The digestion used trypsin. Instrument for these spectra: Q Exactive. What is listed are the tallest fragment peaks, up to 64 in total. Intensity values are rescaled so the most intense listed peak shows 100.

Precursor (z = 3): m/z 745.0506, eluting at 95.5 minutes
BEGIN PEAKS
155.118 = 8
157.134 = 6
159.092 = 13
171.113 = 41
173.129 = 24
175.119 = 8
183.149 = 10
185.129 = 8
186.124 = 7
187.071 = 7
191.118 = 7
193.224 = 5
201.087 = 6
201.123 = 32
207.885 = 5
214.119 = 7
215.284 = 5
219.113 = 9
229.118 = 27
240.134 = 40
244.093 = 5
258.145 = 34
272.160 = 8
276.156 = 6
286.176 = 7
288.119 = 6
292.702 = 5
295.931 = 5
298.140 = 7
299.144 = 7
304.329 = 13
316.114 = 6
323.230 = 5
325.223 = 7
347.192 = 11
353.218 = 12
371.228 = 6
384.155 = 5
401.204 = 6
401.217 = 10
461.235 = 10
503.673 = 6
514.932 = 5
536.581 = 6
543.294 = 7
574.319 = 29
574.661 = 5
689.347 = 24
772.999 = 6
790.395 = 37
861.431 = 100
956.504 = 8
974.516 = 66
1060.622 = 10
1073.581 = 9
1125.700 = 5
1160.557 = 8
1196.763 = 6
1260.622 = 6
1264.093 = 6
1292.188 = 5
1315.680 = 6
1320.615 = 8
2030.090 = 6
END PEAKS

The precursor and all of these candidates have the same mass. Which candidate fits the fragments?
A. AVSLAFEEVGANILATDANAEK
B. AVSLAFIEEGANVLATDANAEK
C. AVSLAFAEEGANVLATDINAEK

Answer: C
Looking at matched b and y ions, we get 6 for A, 6 for B and 14 for C.

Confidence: 99%
Peak annotations:
mz,ion
157.13,internal LA-28
171.11,b2
173.13,internal SL-28
185.13,internal LA
186.12,internal NV-28
187.07,internal EG
191.12,internal AF-28
201.09,internal AE
201.12,internal SL
214.12,internal NV
219.11,internal AF
229.12,internal DI
240.13,b3-18
258.15,b3
272.16,internal SLA
276.16,y2
286.18,internal LAT
288.12,internal ATD
316.11,internal EEG
347.19,y3
353.22,b4-18
371.23,b4
401.20,internal LATD
461.24,y4
574.32,y5
689.35,y6
790.40,y7
861.43,y8
956.50,y9-18
974.52,y9
1073.58,y10
1160.56,b12
1315.68,y13